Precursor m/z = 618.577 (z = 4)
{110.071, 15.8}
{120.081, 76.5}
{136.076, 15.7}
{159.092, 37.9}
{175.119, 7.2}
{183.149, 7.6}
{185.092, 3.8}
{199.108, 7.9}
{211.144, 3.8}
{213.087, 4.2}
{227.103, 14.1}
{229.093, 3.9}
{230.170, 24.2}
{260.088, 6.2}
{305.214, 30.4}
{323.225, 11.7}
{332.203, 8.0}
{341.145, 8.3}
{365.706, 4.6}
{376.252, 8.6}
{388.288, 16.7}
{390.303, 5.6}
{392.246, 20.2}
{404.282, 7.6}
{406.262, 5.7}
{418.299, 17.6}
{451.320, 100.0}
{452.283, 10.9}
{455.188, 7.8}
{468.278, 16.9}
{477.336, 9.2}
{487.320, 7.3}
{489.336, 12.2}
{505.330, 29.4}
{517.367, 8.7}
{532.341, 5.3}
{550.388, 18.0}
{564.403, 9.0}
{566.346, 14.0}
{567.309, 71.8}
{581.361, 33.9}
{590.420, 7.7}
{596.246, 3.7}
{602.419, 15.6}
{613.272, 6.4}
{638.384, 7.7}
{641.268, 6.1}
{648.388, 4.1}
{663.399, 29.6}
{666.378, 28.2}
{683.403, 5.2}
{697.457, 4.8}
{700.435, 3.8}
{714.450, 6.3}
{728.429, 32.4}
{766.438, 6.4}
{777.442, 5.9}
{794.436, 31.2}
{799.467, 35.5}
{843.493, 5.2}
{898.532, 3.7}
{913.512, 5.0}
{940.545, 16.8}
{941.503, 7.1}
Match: [TMTpro]-FDVQFPENNWINPDK[TMTpro]
Confidence in the match: almost certain
Monoisotopic mass: 2470.2778 Da
Bond coverage: 9 of 14
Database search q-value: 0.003
Source protein: DnaJ homolog subfamily A member 2 (Dnaja2, Q9QYJ0)
Organism: Mus musculus
Marked peaks:
y1 451.320
imm. F 120.081
b2 567.309
imm. W 159.092
b4 794.436
tag ion 305.214
y3 663.399
b3 666.378
PE internal 227.103
y2 566.346
b1 452.283
PEN internal 341.145
y3^2 332.203
PE-28 internal 199.108
PENN internal 455.188
a3 638.384
b5 941.503
a4 766.438
PENNW internal 641.268
y4 777.442
a5 913.512
PD internal 213.087
NN internal 229.093
PD-28 internal 185.092

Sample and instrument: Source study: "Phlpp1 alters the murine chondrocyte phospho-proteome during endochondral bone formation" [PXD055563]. The sample was prepared from Mus musculus. Experimental condition: material: chondrocytes; extract: total protein (unenriched); fraction: 07. The digesting enzyme was trypsin. The data come from Orbitrap Fusion Lumos.